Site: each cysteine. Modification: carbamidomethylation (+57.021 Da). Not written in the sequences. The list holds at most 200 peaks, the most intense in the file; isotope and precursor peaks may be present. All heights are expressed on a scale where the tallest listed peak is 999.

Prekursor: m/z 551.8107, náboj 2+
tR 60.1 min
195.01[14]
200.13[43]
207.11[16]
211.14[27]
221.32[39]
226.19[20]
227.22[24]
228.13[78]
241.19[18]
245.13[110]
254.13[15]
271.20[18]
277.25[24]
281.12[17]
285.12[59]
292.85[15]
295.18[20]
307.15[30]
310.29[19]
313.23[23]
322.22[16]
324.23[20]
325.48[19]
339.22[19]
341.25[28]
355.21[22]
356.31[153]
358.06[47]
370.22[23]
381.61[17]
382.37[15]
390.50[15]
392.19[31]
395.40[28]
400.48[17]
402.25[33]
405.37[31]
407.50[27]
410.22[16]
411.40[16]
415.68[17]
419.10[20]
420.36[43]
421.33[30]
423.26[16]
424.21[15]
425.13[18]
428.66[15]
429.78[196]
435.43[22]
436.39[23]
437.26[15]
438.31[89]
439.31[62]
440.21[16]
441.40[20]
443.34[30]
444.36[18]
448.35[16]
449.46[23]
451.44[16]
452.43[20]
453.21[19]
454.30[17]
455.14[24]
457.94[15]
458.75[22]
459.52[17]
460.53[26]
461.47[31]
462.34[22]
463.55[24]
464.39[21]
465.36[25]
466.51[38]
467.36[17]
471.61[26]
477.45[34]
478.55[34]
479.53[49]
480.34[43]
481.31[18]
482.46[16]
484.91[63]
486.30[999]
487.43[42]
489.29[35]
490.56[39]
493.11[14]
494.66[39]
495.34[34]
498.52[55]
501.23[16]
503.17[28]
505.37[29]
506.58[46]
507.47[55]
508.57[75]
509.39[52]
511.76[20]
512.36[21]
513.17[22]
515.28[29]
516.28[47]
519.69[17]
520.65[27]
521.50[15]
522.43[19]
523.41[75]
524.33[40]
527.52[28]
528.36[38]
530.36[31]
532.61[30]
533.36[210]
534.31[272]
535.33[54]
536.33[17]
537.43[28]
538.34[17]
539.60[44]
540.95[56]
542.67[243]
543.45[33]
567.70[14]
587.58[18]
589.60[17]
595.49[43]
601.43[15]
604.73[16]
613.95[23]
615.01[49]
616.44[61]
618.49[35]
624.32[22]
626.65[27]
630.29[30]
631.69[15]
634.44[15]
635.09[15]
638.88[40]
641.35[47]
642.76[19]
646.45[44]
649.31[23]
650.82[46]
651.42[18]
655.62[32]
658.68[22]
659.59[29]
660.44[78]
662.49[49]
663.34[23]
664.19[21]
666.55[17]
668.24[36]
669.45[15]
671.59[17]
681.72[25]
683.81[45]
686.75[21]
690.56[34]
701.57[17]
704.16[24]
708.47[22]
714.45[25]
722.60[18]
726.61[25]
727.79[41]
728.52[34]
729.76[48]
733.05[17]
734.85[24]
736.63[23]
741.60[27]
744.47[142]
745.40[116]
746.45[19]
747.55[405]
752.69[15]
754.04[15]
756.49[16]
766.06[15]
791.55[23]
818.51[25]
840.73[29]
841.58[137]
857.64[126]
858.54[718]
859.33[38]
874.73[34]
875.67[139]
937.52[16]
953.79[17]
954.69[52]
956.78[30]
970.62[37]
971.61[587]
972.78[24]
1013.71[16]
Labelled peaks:
245.13,y2
747.55,y6
818.51,y7
875.67,y8
356.31,b4
616.44,b6
858.54,b8
971.61,b9
857.64,y8-H2O
970.62,y9-H2O
841.58,b8-NH3
542.67,precursor-H2O++
972.78,b9 iso1
Best candidate: NLGAPYELLL [99%]
Mods: none
Intensity explained: 28%
Cleavages seen: 6 of 9
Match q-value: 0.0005
From protein: Pyridoxal 5'-phosphate synthase subunit PdxS (pdxS, P37527)
Location: 188-197
Neutral mass: 1101.607 Da
Termini: one end was not made by the enzyme
Residues the ladder does not order: N1-L2, P5-Y6, E7-L8

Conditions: The sample comes from Bacillus subtilis subsp. subtilis str. 168. The sample: strain: 168 trp+; material: cells (intracellular proteins); extract: Lys-C digest; method: LTQ Orbitrap Elite, CID. The data were collected using CID fragmentation. Fragments were measured at unit resolution, so match them within 0.5 m/z.